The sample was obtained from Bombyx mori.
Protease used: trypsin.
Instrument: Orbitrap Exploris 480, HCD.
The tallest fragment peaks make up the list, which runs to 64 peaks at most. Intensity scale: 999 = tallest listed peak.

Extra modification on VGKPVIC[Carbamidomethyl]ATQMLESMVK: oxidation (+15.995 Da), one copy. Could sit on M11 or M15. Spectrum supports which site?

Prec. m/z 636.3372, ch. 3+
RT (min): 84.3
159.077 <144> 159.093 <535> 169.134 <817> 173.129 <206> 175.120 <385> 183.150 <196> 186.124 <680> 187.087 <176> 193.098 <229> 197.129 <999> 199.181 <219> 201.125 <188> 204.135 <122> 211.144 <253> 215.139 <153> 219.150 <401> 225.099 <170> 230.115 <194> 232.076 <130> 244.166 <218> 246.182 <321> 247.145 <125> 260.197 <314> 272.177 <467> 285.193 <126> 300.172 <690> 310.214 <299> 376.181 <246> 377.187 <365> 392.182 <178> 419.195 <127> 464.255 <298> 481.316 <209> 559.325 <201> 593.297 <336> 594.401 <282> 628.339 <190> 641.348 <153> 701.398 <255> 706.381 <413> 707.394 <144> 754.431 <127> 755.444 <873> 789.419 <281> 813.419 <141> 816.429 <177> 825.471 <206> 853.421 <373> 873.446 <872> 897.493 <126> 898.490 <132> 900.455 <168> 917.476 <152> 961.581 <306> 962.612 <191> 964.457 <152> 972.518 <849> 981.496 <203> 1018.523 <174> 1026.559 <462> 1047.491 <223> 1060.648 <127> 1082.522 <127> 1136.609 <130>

The modified residue is M11: VGKPVIC[Carbamidomethyl]ATQM[Oxidation]LESMVK. For y4+ at 464.255, y5+ at 593.297 and y6+ at 706.381, M11 gives a match and placement on M15 gives none.

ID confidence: strong
Annotation: 246.182 = y2+, 285.193 = b3+, 464.255 = y4+, 481.316 = b5+, 593.297 = y5+, 594.401 = b6+, 706.381 = y6+, 754.431 = b7+, 789.419 = y7-CH4SO+, 825.471 = b8+, 853.421 = y7+, 917.476 = y8-CH4SO+, 964.457 = y8-NH3+, 1018.523 = y9-CH4SO+, 1082.522 = y9+